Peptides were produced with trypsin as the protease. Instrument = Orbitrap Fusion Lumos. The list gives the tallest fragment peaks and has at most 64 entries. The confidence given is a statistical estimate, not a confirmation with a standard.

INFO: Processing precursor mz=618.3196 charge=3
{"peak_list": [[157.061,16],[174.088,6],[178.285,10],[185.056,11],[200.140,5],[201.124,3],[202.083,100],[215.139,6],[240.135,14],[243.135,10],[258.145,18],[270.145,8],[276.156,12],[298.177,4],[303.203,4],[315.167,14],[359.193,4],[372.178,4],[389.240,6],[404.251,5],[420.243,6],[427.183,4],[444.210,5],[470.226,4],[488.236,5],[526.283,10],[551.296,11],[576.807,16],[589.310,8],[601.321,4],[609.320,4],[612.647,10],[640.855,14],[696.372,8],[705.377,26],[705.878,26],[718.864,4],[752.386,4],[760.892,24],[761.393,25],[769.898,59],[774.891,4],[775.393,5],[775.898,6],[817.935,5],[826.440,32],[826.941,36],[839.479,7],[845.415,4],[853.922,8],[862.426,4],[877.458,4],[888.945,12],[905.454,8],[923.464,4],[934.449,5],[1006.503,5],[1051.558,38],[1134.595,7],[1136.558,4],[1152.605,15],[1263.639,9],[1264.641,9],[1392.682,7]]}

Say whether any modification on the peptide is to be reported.
The answer is no.

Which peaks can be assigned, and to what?
  174.09 a2
  185.06 b2-NH3
  202.08 b2
  215.14 int(IE-CO)
  243.14 int(IE)
  258.15 y2-H2O
  276.16 y2
  315.17 b3
  359.19 int(EKT)
  372.18 int(IEE)
  389.24 y3
  420.24 y6^2
  427.18 b4-NH3
  444.21 b4
  488.24 int(EEKT)
  526.28 y8^2
  551.30 y13^3
  576.81 y9^2
  589.31 y14^3
  612.65 precursor-NH3^3
  640.86 y10^2
  696.37 y11-H2O^2
  705.38 y11^2
  705.88 y11^2+i
  760.89 y12-H2O^2
  761.39 y12-H2O^2+i
  769.90 y12^2
  826.44 y13^2
  826.94 y13^2+i
  839.48 y6
  845.42 b14-NH3^2
  853.92 b14^2
  1051.56 y8
  1134.60 y9-H2O
  1152.61 y9

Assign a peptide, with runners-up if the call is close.
SNIEEKTPDRFFLEK
Confidence: confident, 99%
Other candidates: none